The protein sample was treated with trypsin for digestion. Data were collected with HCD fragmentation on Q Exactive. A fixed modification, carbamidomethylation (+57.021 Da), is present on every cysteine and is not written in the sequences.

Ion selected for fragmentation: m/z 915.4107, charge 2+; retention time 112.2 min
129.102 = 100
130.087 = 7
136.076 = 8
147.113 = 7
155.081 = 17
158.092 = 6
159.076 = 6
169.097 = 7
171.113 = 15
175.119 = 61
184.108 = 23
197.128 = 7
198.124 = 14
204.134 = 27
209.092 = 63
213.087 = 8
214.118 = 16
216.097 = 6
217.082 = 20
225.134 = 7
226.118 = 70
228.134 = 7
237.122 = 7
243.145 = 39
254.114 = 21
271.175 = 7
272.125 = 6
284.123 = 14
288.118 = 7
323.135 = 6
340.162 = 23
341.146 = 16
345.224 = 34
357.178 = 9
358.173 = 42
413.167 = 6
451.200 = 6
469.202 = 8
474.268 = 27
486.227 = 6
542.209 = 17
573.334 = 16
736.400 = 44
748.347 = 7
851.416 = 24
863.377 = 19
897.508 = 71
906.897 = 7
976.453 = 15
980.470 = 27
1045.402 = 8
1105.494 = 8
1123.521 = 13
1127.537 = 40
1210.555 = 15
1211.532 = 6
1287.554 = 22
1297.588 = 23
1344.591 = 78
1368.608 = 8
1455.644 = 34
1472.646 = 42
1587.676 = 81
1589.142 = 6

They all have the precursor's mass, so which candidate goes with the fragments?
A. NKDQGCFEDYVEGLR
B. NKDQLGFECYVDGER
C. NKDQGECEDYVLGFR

A. Matches (b and y ions) = 14 for A, 7 for B and 8 for C.

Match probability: 99%
Fragment ions: 1587.676 y(13); 1344.591 y(11); 226.118 b(2)-NH3; 175.119 y(1); 736.400 y(6); 358.173 b(3); 1472.646 y(12); 1127.537 y(9); 243.145 b(2); 345.224 y(3); 980.470 y(8); 474.268 y(4); 340.162 b(3)-H2O; 1287.554 y(10); 341.146 b(3)-NH3; 573.334 y(5); 171.113 internal GL; 136.076 immonium Y; 469.202 b(4)-NH3; 225.134 b(2)-H2O; 271.175 y(2)-NH3; 906.897 prec-NH3 2+; 158.092 y(1)-NH3; 486.227 b(4)